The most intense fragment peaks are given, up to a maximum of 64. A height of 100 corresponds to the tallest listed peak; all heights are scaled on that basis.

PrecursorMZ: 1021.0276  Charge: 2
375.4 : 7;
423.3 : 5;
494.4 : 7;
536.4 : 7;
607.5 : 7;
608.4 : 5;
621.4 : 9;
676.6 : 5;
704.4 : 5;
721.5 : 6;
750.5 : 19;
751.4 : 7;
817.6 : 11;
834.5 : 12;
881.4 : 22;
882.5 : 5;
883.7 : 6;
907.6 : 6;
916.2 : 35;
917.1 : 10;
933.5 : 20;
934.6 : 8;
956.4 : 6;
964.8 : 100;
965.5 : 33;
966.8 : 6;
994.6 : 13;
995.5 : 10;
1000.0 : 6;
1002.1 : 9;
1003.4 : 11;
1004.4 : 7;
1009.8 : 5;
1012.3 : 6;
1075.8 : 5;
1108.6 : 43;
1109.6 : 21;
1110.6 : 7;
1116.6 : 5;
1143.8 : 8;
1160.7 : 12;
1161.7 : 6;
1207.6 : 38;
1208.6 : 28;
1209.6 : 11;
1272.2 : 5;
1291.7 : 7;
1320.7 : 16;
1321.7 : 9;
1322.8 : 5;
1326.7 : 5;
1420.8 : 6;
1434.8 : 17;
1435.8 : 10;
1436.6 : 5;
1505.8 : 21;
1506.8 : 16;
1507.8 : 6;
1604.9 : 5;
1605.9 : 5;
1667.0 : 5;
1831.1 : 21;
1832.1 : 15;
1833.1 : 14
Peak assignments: 375.4 = y3 +ISR | 621.4 = y5 +MD | 750.5 = y6 +E | 881.4 = y7 +M | 994.6 = y8 +L | 1108.6 = y9 +N | 1207.6 = y10 +V | 1320.7 = y11 +L | 1434.8 = y12 +N | 1505.8 = y13 +A | 1604.9 = y14 +V | 1831.1 = y16 +PE | 916.2 = y16 2+ | 964.8 = y17 2+ +P | 536.4 = b5 | 607.5 = b6 +A | 721.5 = b7 +N | 834.5 = b8 +L | 933.5 = b9 +V | 1160.7 = b11 +NL | 1291.7 = b12 +M | 1420.8 = b13 +E | 1667.0 = b15 +MD | 704.4 = b7-NH3 | 817.6 = b8-NH3 | 1143.8 = b11-NH3 | 1012.3 = p-H2O 2+ | 751.4 = y6 M+1 | 882.5 = y7 M+1 | 934.6 = b9 M+1 | 995.5 = y8 M+1 | 1109.6 = y9 M+1 | 1161.7 = b11 M+1 | 1208.6 = y10 M+1 | 1321.7 = y11 M+1 | 1435.8 = y12 M+1 | 1506.8 = y13 M+1 | 1605.9 = y14 M+1 | 1832.1 = y16 M+1
Best hit: LPPEVANLVNLMEMDISR
Confidence: secure
Close rivals: -
Theoretical neutral mass: 2040.0384 Da
Precursor mass error: +1.1 ppm
Matched intensity: 76%
Backbone bonds with an ion: 13 of 17
Species: Magallana gigas
Measured neutral mass: 2040.041 Da

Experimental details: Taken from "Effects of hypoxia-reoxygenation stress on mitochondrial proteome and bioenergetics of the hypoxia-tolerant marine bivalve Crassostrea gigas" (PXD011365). Source organism: Magallana gigas. Recorded for this sample: material: gill mitochondria; extract: phosphoprotein-enriched mitochondrial proteins. Cleaved with trypsin. The fragment scans are low resolution (about ±0.5 m/z).